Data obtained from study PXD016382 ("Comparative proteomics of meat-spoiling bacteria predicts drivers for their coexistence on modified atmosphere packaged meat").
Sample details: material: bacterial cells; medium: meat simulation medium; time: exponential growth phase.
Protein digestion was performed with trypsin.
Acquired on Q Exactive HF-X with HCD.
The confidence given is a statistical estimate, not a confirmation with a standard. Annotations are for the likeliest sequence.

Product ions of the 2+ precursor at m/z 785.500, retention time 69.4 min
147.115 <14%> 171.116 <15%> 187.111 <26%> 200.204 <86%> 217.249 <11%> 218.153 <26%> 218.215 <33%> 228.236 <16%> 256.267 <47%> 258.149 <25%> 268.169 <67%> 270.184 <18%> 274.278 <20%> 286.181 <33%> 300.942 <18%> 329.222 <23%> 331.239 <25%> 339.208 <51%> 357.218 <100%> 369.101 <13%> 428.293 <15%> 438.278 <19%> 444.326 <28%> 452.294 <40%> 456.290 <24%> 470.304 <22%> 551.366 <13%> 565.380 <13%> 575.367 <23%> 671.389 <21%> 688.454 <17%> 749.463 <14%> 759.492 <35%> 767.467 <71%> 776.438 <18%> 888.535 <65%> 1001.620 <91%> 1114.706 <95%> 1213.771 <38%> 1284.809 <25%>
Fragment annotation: 357.218 is b4, 1114.706 is y10, 1001.620 is y9, 268.169 is b3-H2O, 888.535 is y8, 339.208 is b4-H2O, 1213.771 is y11, 759.492 is y7, 286.181 is b3, 444.326 is y4, 218.153 is y2, 187.111 is b2, 1284.809 is y12, 258.149 is internal SVA, 331.239 is y3, 456.290 is b5, 329.222 is a4, 575.367 is y5, 438.278 is b5-H2O, 270.184 is internal VAV, 688.454 is y6, 428.293 is a5, 171.116 is internal VA, 147.115 is y1, 551.366 is b6-H2O
Candidates: {"VSVAVLLEALMLLAK": "99%"}
Mods: none
Calculated monoisotopic mass: 1568.9575 Da
Backbone bonds with an ion: 13 of 14
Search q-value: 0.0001
Order taken from the database: V1-S2